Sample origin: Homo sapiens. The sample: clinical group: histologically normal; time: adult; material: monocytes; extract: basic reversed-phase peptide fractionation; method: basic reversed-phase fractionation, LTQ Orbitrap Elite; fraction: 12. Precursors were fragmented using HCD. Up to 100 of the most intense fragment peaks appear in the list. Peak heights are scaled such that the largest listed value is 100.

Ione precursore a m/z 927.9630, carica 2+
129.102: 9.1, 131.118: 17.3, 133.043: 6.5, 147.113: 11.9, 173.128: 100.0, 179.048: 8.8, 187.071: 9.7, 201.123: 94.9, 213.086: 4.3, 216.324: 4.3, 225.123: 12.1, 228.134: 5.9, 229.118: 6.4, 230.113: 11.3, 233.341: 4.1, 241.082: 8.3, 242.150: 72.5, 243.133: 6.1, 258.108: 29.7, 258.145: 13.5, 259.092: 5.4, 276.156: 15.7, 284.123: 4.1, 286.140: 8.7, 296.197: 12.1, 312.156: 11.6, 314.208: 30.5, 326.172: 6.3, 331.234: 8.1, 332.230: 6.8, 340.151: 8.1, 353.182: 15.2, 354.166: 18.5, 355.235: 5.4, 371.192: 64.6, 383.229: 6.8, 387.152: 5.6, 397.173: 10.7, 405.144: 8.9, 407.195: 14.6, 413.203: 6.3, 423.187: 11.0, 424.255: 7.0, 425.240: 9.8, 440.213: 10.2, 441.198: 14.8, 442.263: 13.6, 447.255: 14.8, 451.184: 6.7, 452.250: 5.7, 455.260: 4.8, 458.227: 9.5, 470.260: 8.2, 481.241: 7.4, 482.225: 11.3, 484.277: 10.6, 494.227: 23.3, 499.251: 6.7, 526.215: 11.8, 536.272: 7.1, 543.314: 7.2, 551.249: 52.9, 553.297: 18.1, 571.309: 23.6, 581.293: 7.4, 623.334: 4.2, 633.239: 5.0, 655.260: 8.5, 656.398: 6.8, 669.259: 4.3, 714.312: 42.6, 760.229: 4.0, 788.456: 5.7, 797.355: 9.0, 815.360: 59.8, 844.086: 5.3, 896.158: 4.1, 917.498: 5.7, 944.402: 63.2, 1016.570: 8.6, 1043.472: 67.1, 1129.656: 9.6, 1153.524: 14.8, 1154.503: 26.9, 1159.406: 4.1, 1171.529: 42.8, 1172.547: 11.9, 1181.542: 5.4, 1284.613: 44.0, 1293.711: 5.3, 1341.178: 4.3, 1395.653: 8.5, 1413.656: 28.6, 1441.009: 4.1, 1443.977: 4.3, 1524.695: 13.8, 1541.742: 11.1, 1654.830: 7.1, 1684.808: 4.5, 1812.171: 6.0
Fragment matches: y1 +K at 147.113; y2 +E at 276.156; y3 +M at 407.195; y4 +S at 494.227; y5 +G at 551.249; y6 +Y at 714.312; y7 +T at 815.360; y8 +E at 944.402; y9 +V at 1043.472; y10 +Q at 1171.529; y11 +L at 1284.613; y12 +E at 1413.656; b2 +SI at 201.123; b3 +L at 314.208; b4 +Q at 442.263; b5 +E at 571.309; y1-H2O at 129.102; y2-H2O at 258.145; y7-H2O at 797.355; y10-H2O at 1153.524; y10-NH3 at 1154.503; y12-H2O at 1395.653; y13-NH3 at 1524.695; b3-H2O at 296.197; b4-H2O at 424.255; b4-NH3 at 425.240; b5-H2O at 553.297; a2 at 173.128; a5 at 543.314; int. EL-H2O at 225.123; int. QV at 228.134; int. VE at 229.118; int. QE-CO at 230.113; int. LQ at 242.150; int. EL at 243.133; int. QE at 258.108; int. LQE-H2O at 353.182; int. ILQ at 355.235; int. LQE at 371.192; int. GSME at 405.144; int. ETYG at 451.184; int. QVET at 458.227; int. ELQV at 470.260; int. ILQE at 484.277; int. QELQ at 499.251
Top hit: SILQELQVETYGSMEK, confident, 99%
Formula: C80H131N19O29S | Calculated mass: 1853.9081 Da | Precursor error: +1.8 ppm | Protein match: 26S proteasome non-ATPase regulatory subunit 12 (PSMD12, O00232) | Protein positions: 164-179 | Protein's organism: Homo sapiens | Observed mass: 1853.911 Da